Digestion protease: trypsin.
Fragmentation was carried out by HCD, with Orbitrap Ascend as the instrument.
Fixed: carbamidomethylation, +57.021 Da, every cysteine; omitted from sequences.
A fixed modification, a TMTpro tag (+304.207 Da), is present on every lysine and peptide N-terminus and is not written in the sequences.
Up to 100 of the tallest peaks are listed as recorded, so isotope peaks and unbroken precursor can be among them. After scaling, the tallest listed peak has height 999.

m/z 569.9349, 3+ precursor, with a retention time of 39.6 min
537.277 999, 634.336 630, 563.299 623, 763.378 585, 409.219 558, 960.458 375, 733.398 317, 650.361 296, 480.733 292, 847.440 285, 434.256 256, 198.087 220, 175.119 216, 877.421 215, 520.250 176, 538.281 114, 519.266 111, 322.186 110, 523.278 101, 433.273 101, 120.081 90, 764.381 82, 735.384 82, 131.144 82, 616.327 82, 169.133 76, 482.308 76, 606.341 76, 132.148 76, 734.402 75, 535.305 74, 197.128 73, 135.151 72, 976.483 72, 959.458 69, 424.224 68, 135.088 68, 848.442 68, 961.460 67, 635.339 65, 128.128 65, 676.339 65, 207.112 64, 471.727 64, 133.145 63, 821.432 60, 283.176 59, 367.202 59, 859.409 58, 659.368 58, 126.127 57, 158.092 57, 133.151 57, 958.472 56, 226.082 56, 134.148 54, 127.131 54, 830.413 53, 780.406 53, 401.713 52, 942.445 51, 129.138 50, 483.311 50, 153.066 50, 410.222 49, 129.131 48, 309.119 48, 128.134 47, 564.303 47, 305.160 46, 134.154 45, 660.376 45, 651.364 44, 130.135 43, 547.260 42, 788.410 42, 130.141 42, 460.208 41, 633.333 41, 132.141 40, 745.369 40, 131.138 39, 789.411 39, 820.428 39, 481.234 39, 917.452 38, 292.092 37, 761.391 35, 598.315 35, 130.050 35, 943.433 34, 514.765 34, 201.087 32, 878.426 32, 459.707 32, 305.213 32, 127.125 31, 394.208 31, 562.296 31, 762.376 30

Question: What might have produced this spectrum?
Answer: {"EEAENT[Phospho]LQSFR": "99%"}

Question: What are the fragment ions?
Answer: 120.081 is imm(F); 126.127 is reporter ion; 127.125 is reporter ion; 127.131 is reporter ion; 128.128 is reporter ion; 128.134 is reporter ion; 129.131 is reporter ion; 129.138 is reporter ion; 130.135 is reporter ion; 130.141 is reporter ion; 131.138 is reporter ion; 131.144 is reporter ion; 132.141 is reporter ion; 132.148 is reporter ion; 133.145 is reporter ion; 133.151 is reporter ion; 134.148 is reporter ion; 134.154 is reporter ion; 135.151 is reporter ion; 158.092 is y1-NH3; 175.119 is y1; 201.087 is internal EA; 305.160 is y2-NH3; 305.213 is cleaved tag; 322.186 is y2; 367.202 is y6-H3PO4(2+); 409.219 is y3; 410.222 is y3 M+1; 424.224 is y7-H3PO4(2+); 434.256 is b1; 519.266 is y4-H2O; 520.250 is y4-NH3; 535.305 is a2; 537.277 is y4; 538.281 is y4 M+1; 563.299 is b2; 564.303 is b2 M+1; 606.341 is a3; 616.327 is b3-H2O; 633.333 is y5-NH3; 634.336 is b3; 635.339 is b3 M+1; 650.361 is y5; 651.364 is y5 M+1; 733.398 is y6-H3PO4; 734.402 is y6-H3PO4 M+1; 735.384 is a4; 745.369 is b4-H2O; 763.378 is b4; 764.381 is b4 M+1; 847.440 is y7-H3PO4; 848.442 is y7-H3PO4 M+1; 859.409 is b5-H2O; 877.421 is b5; 878.426 is b5 M+1; 960.458 is b6-H3PO4; 961.460 is b6-H3PO4 M+1; 976.483 is y8-H3PO4

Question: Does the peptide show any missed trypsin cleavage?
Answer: No.

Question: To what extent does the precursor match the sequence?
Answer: Theory gives m/z 569.9352; the error is then -0.5 ppm.